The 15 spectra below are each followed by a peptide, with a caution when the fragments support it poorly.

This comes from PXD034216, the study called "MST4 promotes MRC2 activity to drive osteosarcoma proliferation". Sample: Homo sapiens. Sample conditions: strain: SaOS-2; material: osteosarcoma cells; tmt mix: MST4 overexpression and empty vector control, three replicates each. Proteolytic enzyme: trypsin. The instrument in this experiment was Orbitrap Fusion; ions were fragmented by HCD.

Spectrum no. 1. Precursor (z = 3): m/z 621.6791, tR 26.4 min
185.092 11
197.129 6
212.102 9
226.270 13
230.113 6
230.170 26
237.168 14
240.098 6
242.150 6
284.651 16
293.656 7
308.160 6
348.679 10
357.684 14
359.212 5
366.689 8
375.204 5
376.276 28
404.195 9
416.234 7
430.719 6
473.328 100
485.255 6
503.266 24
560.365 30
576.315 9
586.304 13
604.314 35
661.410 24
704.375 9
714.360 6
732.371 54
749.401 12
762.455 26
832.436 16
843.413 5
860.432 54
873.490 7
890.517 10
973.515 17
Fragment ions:
* 185.09 = internal-SP
* 212.10 = internal-TQ-H2O
* 230.11 = internal-TQ
* 230.17 = tag ion
* 237.17 = y2++
* 242.15 = internal-QL
* 359.21 = b1
* 376.28 = y1
* 416.23 = b2
* 473.33 = y2
* 485.26 = b3-H2O
* 503.27 = b3
* 560.37 = y3
* 576.32 = a4
* 586.30 = b4-H2O
* 604.31 = b4
* 661.41 = y4
* 704.38 = a5
* 714.36 = b5-H2O
* 732.37 = b5
* 762.46 = y5
* 832.44 = a6
* 860.43 = b6
* 873.49 = y6-NH3
* 890.52 = y6
* 973.52 = b7
Top candidate: (tmt)-EGSTQQLQTTSPK(tmt) (very high, 99%)
Chemical formula: C73[13C]8H137N19[15N]2O28 | Error: +0.2 ppm | Matched intensity: 82% | Bonds covered: 12 of 12 | Protein match: RNA-binding protein 26 (RBM26, Q5T8P6) | Residues: 606-618 | Order not fixed by the main ion series: none

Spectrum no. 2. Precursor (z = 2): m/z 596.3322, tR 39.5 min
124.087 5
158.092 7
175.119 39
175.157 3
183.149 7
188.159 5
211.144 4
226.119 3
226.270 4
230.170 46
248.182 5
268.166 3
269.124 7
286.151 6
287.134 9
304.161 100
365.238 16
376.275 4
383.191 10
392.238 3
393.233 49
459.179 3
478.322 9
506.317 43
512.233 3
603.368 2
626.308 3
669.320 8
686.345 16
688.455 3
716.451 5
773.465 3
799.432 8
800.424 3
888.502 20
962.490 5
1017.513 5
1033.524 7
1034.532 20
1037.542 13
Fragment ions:
* 158.09 = y1-NH3
* 175.12 = y1
* 183.15 = internal-LP-CO
* 211.14 = internal-LP
* 230.17 = tag ion
* 268.17 = internal-PLG
* 286.15 = y2-H2O
* 287.13 = y2-NH3
* 304.16 = y2
* 365.24 = a1
* 383.19 = internal-PLGD
* 393.23 = b1
* 459.18 = y4-NH3
* 478.32 = a2
* 506.32 = b2
* 512.23 = internal-PLGDE
* 603.37 = b3
* 669.32 = y6-NH3
* 686.35 = y6
* 688.46 = a4
* 716.45 = b4
* 799.43 = y7
* 888.50 = b6
Top candidate: (tmt)-YLPLGDER (very high, 99%)
Chemical formula: C51[13C]4H87N12[15N]O16 | Error: +0.0 ppm | Matched intensity: 81% | Bonds covered: 6 of 7 | Protein match: Protein ECT2 (ECT2, Q9H8V3) | Residues: 300-307 | Order not fixed by the main ion series: G5-D6

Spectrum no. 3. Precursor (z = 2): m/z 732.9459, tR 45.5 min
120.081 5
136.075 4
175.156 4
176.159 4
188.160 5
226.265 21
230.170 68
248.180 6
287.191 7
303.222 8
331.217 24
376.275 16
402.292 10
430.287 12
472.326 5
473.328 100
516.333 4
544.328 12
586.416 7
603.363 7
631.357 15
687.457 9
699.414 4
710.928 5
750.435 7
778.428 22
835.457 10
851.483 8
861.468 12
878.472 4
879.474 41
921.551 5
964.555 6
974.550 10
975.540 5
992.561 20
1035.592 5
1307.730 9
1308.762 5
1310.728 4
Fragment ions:
* 120.08 = Imm-F
* 230.17 = tag ion
* 303.22 = a1
* 331.22 = b1
* 376.28 = y1
* 402.29 = a2
* 430.29 = b2
* 473.33 = y2
* 516.33 = a3
* 544.33 = b3
* 586.42 = y3
* 603.36 = a4
* 631.36 = b4
* 687.46 = y4
* 750.44 = a5
* 778.43 = b5
* 851.48 = a6
* 861.47 = b6-H2O
* 879.47 = b6
* 921.55 = y6
* 974.55 = b7-H2O
* 975.54 = b7-NH3
* 992.56 = b7
* 1035.59 = y7
Top candidate: (tmt)-TVNSFTIPK(tmt) (very high, 99%)
Chemical formula: C62[13C]8H115N13[15N]2O18 | Error: +1.3 ppm | Matched intensity: 81% | Bonds covered: 8 of 8 | Protein match: Thyroid transcription factor 1-associated protein 26 (CCDC59, Q9P031) | Residues: 153-161 | Order not fixed by the main ion series: none

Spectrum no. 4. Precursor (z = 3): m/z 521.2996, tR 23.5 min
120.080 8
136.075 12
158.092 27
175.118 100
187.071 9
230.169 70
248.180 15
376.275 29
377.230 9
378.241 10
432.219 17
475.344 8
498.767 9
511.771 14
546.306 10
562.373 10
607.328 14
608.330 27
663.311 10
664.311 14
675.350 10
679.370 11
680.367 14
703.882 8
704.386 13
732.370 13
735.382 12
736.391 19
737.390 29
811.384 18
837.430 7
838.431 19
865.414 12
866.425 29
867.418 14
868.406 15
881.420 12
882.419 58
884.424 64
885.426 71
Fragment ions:
* 158.09 = y1-NH3
* 175.12 = y1
* 230.17 = tag ion
Top candidate: (tmt)-K(tmt)INAENC(cam)VR (low, 60%); else another sequence or form (low, 40%)

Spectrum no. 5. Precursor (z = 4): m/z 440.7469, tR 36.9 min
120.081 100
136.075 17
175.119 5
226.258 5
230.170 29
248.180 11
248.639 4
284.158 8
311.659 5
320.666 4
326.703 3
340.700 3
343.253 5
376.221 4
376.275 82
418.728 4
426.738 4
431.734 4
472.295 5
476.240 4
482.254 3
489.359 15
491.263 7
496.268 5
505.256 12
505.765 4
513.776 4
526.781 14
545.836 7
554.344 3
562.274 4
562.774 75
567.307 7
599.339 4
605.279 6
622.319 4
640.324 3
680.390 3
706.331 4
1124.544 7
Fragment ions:
* 120.08 = Imm-F
* 136.08 = Imm-Y
* 230.17 = tag ion
* 376.28 = y1
* 431.73 = b5-H2O++
* 489.36 = y2
* 505.26 = b6++
* 562.77 = b7++
* 599.34 = b3-NH3
* 1124.54 = b7
Top candidate: (tmt)-RETYTEDFIK(tmt) (high, 90%)
Chemical formula: C74[13C]8H128N16[15N]2O24 | Error: +1.5 ppm | Matched intensity: 70% | Bonds covered: 4 of 9 | Protein match: Small ribosomal subunit protein uS9m (MRPS9, P82933) | Residues: 66-75 | Order not fixed by the main ion series: R1-E6

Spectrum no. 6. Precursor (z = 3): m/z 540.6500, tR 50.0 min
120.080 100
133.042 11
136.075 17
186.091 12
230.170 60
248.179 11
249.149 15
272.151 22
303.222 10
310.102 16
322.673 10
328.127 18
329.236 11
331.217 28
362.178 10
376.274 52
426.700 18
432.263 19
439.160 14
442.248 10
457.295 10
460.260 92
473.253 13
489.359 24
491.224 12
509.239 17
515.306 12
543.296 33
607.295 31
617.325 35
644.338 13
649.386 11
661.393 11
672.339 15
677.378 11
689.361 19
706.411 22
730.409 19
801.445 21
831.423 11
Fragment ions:
* 133.04 = Imm-C(cam)
* 230.17 = tag ion
* 329.24 = b1
* 376.27 = y1
* 457.30 = b3
* 489.36 = y2
* 617.33 = b4
* 649.39 = y3
* 706.41 = y4
* 730.41 = b5
* 801.45 = b6
Top candidate: (tmt)-VAGC(cam)LALGC(cam)IK(tmt) (very high, 99%)
Chemical formula: C65[13C]8H128N16[15N]2O18S2 | Error: -1.4 ppm | Matched intensity: 31% | Bonds covered: 9 of 10 | Protein match: Rho family-interacting cell polarization regulator 1 (RIPOR1, Q6ZS17) | Residues: 1151-1161 | Order not fixed by the main ion series: A2-G3

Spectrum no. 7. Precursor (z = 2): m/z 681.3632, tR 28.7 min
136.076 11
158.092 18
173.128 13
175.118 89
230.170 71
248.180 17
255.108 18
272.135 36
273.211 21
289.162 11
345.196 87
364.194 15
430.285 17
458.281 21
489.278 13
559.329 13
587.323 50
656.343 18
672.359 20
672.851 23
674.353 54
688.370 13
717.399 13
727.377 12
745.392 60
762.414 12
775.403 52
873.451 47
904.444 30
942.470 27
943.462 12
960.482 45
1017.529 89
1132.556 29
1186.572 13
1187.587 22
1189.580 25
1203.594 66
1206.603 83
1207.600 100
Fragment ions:
* 158.09 = y1-NH3
* 175.12 = y1
* 230.17 = tag ion
* 272.14 = y2-NH3
* 289.16 = y2
* 345.20 = b1
* 430.29 = a2
* 458.28 = b2
* 489.28 = y4
* 559.33 = a3
* 587.32 = b3
* 656.34 = b4-H2O
* 672.36 = precursor-H2O++
* 672.85 = precursor-NH3++
* 674.35 = b4
* 688.37 = y6
* 717.40 = a5
* 727.38 = b5-H2O
* 745.39 = b5
* 775.40 = y7
* 873.45 = b6
* 904.44 = y8
* 942.47 = b7-H2O
* 943.46 = b7-NH3
* 960.48 = b7
* 1017.53 = y9
Top candidate: (tmt)-DLESAQSLNR (very high, 99%)
Chemical formula: C53[13C]4H97N16[15N]O21 | Error: -2.3 ppm | Matched intensity: 68% | Bonds covered: 9 of 9 | Protein match: Protein jagged-1 (JAG1, P78504) | Residues: 1204-1213 | Order not fixed by the main ion series: none

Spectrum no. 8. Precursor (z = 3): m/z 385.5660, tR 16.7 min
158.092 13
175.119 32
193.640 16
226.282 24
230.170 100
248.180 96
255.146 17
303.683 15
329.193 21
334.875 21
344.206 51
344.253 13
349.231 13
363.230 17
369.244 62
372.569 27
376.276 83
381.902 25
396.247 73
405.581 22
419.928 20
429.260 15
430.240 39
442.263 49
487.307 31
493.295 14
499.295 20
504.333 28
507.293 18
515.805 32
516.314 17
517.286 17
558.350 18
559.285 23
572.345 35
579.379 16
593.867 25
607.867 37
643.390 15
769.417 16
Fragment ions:
* 158.09 = y1-NH3
* 175.12 = y1
* 193.64 = b1++
* 230.17 = tag ion
* 255.15 = y2-NH3
* 329.19 = y3
* 363.23 = b4++
* 430.24 = y4
* 442.26 = b6++
* 559.29 = y5
* 579.38 = b3-NH3
* 769.42 = y7
Top candidate: (tmt)-RPLETGPR (very high, 99%)
Chemical formula: C47[13C]4H88N15[15N]O14 | Error: -0.8 ppm | Matched intensity: 29% | Bonds covered: 6 of 7 | Protein match: Nucleus accumbens-associated protein 2 (NACC2, Q96BF6) | Residues: 191-198 | Order not fixed by the main ion series: P2-L3

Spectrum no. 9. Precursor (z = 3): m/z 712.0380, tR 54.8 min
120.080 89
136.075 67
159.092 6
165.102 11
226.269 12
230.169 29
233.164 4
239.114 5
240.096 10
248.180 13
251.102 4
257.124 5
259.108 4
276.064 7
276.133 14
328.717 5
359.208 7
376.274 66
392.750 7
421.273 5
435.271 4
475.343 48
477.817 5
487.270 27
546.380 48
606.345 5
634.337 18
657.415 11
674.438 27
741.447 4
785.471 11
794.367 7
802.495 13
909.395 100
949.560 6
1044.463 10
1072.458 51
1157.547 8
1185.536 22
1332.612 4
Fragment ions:
* 120.08 = Imm-F
* 136.08 = Imm-Y
* 230.17 = tag ion
* 257.12 = internal-QQ
* 276.06 = internal-C(cam)D
* 276.13 = internal-QF
* 359.21 = b1
* 376.27 = y1
* 475.34 = y2
* 487.27 = b2
* 546.38 = y3
* 606.35 = a3
* 634.34 = b3
* 657.42 = y4-NH3
* 674.44 = y4
* 785.47 = y5-NH3
* 794.37 = b4
* 802.50 = y5
* 909.40 = b5
* 949.56 = y6
* 1044.46 = a6
* 1072.46 = b6
* 1157.55 = a7
* 1185.54 = b7
* 1332.61 = b8
Top candidate: (tmt)-EQFC(cam)DYLFQQAVK(tmt) (very high, 99%)
Chemical formula: C92[13C]8H150N20[15N]2O27S | Error: -2.3 ppm | Matched intensity: 87% | Bonds covered: 12 of 12 | Protein match: Protein pelota homolog (PELO, Q9BRX2) | Residues: 215-227 | Order not fixed by the main ion series: none

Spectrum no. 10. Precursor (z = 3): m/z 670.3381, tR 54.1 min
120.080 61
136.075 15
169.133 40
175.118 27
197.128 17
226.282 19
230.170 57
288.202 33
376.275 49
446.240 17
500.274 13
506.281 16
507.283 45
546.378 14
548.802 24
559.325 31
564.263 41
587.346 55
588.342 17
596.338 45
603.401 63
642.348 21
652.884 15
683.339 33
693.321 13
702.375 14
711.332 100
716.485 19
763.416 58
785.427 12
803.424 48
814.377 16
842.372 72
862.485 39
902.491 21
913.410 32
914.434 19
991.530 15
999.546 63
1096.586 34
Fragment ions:
* 120.08 = Imm-F
* 169.13 = internal-PV-CO
* 175.12 = y1
* 197.13 = internal-PV
* 230.17 = tag ion
* 288.20 = y2
* 500.27 = y9++
* 548.80 = y10++
* 564.26 = b3
* 587.35 = y5
* 683.34 = a4
* 693.32 = b4-H2O
* 702.38 = y6
* 711.33 = b4
* 803.42 = y7
* 814.38 = a5
* 842.37 = b5
* 902.49 = y8
* 913.41 = b6
* 999.55 = y9
Top candidate: (tmt)-C(cam)SSFMAPPVTDLGELR (very high, 99%)
Chemical formula: C84[13C]4H142N21[15N]O27S2 | Error: -1.8 ppm | Matched intensity: 58% | Bonds covered: 11 of 15 | Protein match: Oxygen-dependent coproporphyrinogen-III oxidase, mitochondrial (CPOX, P36551) | Residues: 127-142 | Order not fixed by the main ion series: C1-S3, L12-E14

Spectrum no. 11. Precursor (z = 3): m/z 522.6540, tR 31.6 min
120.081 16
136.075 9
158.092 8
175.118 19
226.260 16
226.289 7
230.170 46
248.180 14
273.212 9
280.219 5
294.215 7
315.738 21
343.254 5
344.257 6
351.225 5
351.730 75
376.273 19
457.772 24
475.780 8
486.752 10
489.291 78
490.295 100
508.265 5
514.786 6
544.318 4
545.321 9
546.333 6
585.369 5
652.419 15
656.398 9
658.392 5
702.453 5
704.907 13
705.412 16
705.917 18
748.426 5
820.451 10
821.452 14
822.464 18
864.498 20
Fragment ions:
* 136.08 = Imm-Y
* 230.17 = tag ion
* 294.22 = b1++
* 351.73 = b2++
* 376.27 = y1
* 457.77 = b4++
* 652.42 = y3
* 702.45 = b2
* 864.50 = y5
Top candidate: (tmt)-K(tmt)DPDYLK(tmt) (moderate, 80%); else another sequence or form (very low, 20%)

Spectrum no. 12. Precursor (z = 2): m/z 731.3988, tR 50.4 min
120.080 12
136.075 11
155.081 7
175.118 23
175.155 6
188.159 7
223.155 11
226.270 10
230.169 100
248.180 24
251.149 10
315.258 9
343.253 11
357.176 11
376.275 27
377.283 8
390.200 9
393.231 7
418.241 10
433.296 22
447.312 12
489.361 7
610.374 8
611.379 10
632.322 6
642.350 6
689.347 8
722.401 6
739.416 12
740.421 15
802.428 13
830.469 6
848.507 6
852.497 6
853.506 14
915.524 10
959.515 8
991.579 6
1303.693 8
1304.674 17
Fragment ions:
* 175.12 = y1
* 230.17 = tag ion
* 390.20 = b1
* 418.24 = y4
* 632.32 = b3
* 642.35 = y6-H2O
* 689.35 = b4
* 722.40 = precursor-H2O++
* 802.43 = b5
* 830.47 = y8
* 915.52 = b6
* 959.52 = y9
Top candidate: (tmt)-C(cam)LEGILEGSVR (very high, 99%)
Chemical formula: C59[13C]4H109N16[15N]O20S | Error: -2.0 ppm | Matched intensity: 40% | Bonds covered: 8 of 10 | Protein match: E3 ubiquitin-protein ligase TRIM13 (TRIM13, O60858) | Residues: 33-43 | Order not fixed by the main ion series: G8-V10

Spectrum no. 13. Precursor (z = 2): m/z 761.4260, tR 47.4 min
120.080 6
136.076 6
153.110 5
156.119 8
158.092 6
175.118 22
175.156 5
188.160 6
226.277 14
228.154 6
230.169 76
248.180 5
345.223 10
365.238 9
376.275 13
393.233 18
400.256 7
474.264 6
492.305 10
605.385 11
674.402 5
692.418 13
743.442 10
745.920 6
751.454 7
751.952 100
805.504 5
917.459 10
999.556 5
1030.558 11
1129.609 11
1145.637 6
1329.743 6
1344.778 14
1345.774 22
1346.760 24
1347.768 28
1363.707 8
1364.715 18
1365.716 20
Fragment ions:
* 136.08 = Imm-Y
* 158.09 = y1-NH3
* 175.12 = y1
* 230.17 = tag ion
* 345.22 = y3
* 365.24 = a1
* 393.23 = b1
* 474.26 = y4
* 492.31 = b2
* 605.39 = b3
* 674.40 = b4-H2O
* 692.42 = b4
* 805.50 = b5
* 917.46 = y8
* 1030.56 = y9
* 1129.61 = y10
* 1329.74 = b10-H2O
Top candidate: (tmt)-YVLSINEEGLR (very high, 99%)
Chemical formula: C65[13C]4H113N16[15N]O21 | Error: -1.8 ppm | Matched intensity: 41% | Bonds covered: 8 of 10 | Protein match: SEC14-like protein 1 (SEC14L1, Q92503) | Residues: 366-376 | Order not fixed by the main ion series: N6-E7, G9-L10

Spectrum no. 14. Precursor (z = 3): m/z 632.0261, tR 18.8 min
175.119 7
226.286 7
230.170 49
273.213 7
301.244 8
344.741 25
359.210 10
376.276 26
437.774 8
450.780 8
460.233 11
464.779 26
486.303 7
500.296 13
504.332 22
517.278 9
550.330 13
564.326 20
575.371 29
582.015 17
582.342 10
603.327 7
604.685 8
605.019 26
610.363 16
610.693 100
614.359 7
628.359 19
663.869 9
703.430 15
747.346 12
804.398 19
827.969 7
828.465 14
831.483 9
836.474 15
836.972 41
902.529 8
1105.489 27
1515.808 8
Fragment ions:
* 230.17 = tag ion
* 359.21 = b1
* 376.28 = y1
* 504.33 = y2
* 575.37 = y3
* 610.69 = precursor-CH4SO+++
* 703.43 = y4
* 831.48 = y5
* 902.53 = y6
Top candidate: (tmt)-EK(tmt)M(ox)EAQQAQK(tmt) (very high, 99%)
Chemical formula: C72[13C]12H143N18[15N]3O25S | Error: -1.8 ppm | Matched intensity: 38% | Bonds covered: 7 of 9 | Protein match: A-kinase anchor protein 12 (AKAP12, Q02952) | Residues: 858-867 | Order not fixed by the main ion series: K2-E4

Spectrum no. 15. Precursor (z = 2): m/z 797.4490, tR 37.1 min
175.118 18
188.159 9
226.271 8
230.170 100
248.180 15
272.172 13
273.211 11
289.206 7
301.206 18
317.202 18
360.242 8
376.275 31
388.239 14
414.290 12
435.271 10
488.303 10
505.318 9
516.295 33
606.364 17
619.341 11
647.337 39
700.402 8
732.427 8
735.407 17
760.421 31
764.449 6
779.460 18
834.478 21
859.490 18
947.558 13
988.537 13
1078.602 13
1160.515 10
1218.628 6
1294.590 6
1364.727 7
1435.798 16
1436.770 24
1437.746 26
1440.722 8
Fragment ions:
* 230.17 = tag ion
* 289.21 = a1
* 317.20 = b1
* 360.24 = a2
* 376.28 = y1
* 388.24 = b2
* 488.30 = a3
* 505.32 = y2
* 516.30 = b3
* 606.36 = y3
* 619.34 = a4
* 647.34 = b4
* 732.43 = a5
* 735.41 = y4
* 760.42 = b5
* 834.48 = y5
* 859.49 = b6
* 947.56 = y6
* 988.54 = b7
* 1078.60 = y7
* 1218.63 = b9
Top candidate: (tmt)-SAQMIVETEK(tmt) (very high, 99%)
Chemical formula: C63[13C]8H122N14[15N]2O22S | Error: -0.9 ppm | Matched intensity: 64% | Bonds covered: 9 of 9 | Protein match: F-actin-uncapping protein LRRC16A (CARMIL1, Q5VZK9) | Residues: 81-90 | Order not fixed by the main ion series: none